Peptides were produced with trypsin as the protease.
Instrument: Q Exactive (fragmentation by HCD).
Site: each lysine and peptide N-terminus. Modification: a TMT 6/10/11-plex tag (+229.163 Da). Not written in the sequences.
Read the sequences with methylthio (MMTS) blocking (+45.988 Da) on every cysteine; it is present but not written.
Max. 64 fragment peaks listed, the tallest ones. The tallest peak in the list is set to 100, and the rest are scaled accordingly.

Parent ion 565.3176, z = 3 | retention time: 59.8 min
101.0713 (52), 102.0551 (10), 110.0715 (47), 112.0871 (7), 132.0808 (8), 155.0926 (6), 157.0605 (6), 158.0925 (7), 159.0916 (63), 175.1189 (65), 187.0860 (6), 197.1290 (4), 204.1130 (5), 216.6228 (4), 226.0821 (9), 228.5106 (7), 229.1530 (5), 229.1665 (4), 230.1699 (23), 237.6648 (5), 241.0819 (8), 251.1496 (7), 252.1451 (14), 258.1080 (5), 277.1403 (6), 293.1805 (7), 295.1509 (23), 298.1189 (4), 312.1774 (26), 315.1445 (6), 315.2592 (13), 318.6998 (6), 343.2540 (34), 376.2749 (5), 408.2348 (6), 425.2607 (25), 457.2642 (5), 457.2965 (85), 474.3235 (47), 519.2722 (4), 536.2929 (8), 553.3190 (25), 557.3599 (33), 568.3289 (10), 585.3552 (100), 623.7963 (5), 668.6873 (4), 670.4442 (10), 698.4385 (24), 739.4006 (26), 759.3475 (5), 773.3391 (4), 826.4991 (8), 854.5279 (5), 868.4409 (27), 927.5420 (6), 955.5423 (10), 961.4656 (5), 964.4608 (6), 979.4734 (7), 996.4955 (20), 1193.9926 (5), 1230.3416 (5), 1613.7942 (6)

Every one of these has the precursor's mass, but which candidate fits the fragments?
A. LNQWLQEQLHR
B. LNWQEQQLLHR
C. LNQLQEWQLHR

Answer: C

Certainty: 99%
Fragment matches:
| m/z | ion |
|---|---|
| 585.3552 | b3+ |
| 457.2965 | b2+ |
| 175.1189 | y1+ |
| 159.0916 | Imm-W |
| 101.0713 | Imm-Q |
| 110.0715 | Imm-H |
| 343.2540 | b1+ |
| 557.3599 | a3+ |
| 868.4409 | y6+ |
| 739.4006 | y5+ |
| 312.1774 | y2+ |
| 553.3190 | y4+ |
| 425.2607 | y3+ |
| 698.4385 | b4+ |
| 295.1509 | y2-NH3+ |
| 230.1699 | tag ion |
| 996.4955 | y7+ |
| 315.2592 | a1+ |
| 568.3289 | b3-NH3+ |
| 102.0551 | Imm-E |
| 670.4442 | a4+ |
| 955.5423 | b6+ |
| 536.2929 | y4-NH3+ |
| 826.4991 | b5+ |
| 158.0925 | y1-NH3+ |
| 979.4734 | y7-NH3+ |
| 112.0871 | Imm-R-NH3 |
| 251.1496 | internal-LH |
| 408.2348 | y3-NH3+ |
| 927.5420 | a6+ |
| 315.1445 | internal-WQ |
| 258.1080 | internal-QE |